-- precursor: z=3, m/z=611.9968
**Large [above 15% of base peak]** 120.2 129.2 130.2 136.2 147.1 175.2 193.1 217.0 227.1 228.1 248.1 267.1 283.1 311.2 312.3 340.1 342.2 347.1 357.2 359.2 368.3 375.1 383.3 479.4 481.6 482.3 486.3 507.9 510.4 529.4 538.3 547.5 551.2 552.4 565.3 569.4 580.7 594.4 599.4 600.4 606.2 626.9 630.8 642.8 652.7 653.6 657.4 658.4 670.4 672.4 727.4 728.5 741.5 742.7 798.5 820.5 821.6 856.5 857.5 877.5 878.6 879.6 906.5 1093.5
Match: IRLVSTADTGYFYVTK (almost certain, 99%)
Explained intensity: 41% | Cleavages seen: 13 of 15 | Source protein: Large ribosomal subunit protein bL33 (rpmG, A9W3L4) | Residues: 9-24 | Species: Methylorubrum extorquens | Measured neutral mass: 1832.969 Da
What each peak is: 147.1 is y1, 248.1 is y2, 347.1 is y3, 510.4 is y4, 657.4 is y5, 820.5 is y6, 877.5 is y7, 1093.5 is y9, 547.5 is y9²⁺, 383.3 is b3, 482.3 is b4, 569.4 is b5, 670.4 is b6, 741.5 is b7, 856.5 is b8, 479.4 is b9²⁺, 507.9 is b10²⁺, 606.2 is prec-H2O³⁺, 120.2 is imm(F), 136.2 is imm(Y), 742.7 is b7 13C, 857.5 is b8 13C

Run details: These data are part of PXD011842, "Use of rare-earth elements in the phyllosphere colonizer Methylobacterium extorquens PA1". Sample: Methylorubrum extorquens PA1. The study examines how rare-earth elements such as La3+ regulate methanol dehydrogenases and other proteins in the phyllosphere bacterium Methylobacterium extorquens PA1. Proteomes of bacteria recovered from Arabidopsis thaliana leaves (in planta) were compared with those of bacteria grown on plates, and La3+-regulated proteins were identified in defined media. Sample details: strain: PA1; material: bacterial cells. Digestion was done with trypsin. Instrument and fragmentation method: Orbitrap Fusion, HCD. Expect fragment mass errors of up to 0.5 m/z.